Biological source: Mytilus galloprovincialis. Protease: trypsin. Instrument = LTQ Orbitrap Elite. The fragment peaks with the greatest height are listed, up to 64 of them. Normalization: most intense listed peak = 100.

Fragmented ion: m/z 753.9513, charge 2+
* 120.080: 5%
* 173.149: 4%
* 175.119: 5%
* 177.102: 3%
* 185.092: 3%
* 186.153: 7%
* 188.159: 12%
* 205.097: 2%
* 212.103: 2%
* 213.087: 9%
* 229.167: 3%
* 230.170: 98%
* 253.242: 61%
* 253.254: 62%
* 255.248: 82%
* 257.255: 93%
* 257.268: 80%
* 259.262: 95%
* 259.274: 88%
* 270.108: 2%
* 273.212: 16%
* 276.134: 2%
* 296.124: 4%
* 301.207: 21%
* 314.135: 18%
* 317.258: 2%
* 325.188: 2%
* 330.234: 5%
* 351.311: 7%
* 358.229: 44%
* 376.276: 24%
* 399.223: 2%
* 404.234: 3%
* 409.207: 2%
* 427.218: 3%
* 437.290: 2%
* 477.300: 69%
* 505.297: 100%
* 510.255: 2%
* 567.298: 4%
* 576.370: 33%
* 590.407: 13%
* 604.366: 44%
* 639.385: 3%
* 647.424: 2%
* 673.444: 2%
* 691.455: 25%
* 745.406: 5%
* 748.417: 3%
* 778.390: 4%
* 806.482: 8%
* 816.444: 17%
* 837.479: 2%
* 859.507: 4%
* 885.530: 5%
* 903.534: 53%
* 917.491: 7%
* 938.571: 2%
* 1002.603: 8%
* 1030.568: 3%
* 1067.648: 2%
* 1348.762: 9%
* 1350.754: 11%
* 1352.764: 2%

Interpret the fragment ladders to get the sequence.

The precursor at m/z 753.9513 with charge 2+ has a neutral mass of 1505.888 Da.

Stepping through the y ions from the C-terminus, beginning from water plus a proton (19.018):
y1 376.276: +357.258 = K(+229.16)
y3 590.407: +214.131 = a gap, perhaps L/I + T
y4 691.455: +101.048 = T
y5 806.482: +115.027 = D
y6 903.534: +97.052 = P
y7 1002.603: +99.069 = V
From the end of the y ladder to the whole peptide (MH+): 504.29 = a gap, perhaps F + Q, after taking off the terminal +229.16

b series, reading in from the N-terminus, initial value a proton (1.007):
b1 301.207: +300.200 = A with the terminal +229.16
b2 358.229: +57.022 = G
b3 505.297: +147.068 = F
b4 604.366: +99.069 = V
b6 816.444: +212.078 = a gap, perhaps D + P
b7 917.491: +101.047 = T
b8 1030.568: +113.077 = L/I
Step from the final b ion to the whole peptide (MH+ - H2O): 458.32 = a gap, perhaps K(+229.16) + T

Between the cleavages of b 1030.568 and y 376.276, by the precursor mass: 101.06 = T

The peptide matched here is (+229.16)-AGFVPDTLTK(+229.16); its mass is calculated as 1505.886 Da. The steps do not tell L from I, so the letters chosen there are not shown by the ladders.

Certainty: 0.99
Assignments:
b3: 505.297
whole tag: 230.170
a3: 477.300
y6: 903.534
b4: 604.366
b2: 358.229
a4: 576.370
y4: 691.455
y1: 376.276
b1: 301.207
internal-PDT: 314.135
b6: 816.444
a1: 273.212
y3: 590.407
y7: 1002.603
y5: 806.482
b7: 917.491
immonium F: 120.080
a2: 330.234
y6-H2O: 885.530
internal-PDT-H2O: 296.124
internal-PDTL: 427.218
b8: 1030.568
y4-H2O: 673.444